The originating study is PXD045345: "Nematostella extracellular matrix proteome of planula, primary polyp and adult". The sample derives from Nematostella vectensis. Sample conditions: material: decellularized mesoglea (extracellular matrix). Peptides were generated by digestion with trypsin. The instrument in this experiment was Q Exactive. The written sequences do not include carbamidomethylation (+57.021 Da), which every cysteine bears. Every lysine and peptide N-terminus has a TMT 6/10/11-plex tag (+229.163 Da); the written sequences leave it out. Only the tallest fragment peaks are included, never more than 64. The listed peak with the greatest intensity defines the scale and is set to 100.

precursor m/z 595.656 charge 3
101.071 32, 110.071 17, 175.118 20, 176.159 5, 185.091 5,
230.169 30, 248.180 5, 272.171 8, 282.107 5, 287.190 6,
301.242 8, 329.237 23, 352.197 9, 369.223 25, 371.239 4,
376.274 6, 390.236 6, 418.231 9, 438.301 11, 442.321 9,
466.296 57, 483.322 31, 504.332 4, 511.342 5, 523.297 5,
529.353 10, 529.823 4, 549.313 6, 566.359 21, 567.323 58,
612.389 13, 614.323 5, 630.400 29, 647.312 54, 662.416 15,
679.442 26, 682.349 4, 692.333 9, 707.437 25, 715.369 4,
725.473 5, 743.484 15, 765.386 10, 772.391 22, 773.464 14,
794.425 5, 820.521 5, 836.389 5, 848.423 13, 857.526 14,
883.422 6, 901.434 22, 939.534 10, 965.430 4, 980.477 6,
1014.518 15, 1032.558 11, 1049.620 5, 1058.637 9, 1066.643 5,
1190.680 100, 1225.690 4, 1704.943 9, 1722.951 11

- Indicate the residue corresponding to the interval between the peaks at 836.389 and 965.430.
  The spacing comes out at 129.041. That corresponds to glutamate (E), residue mass 129.043.

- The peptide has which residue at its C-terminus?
  R, that is, arginine.

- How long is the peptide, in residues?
  Residues: 13.

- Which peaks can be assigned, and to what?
  y1 +R (175.12), y7 (836.39), y8 +E (965.43), b1 +V (329.24), b2 +H (466.30), b4 +QI (707.44), b5 +L (820.52), y3-CH4SO (371.24), y5-CH4SO (614.32), y6-CH4SO (715.37), y7-CH4SO (772.39), y8-CH4SO (901.43), y9-CH4SO (1014.52), a1 (301.24), a2 (438.30), a3 (566.36), a4 (679.44), imm Q (101.07), imm H (110.07), tag ion (230.17)

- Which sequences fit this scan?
  VHQILEGTNEIM[+15.9949]R
Estimated confidence: 99%
Other contenders: none close

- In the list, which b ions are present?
  b1, b2, b4 and b5.

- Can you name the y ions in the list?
  y1, y7 and y8.

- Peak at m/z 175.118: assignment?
  What appears at m/z 175.118 is y1, namely the last residue (R), charge 1+.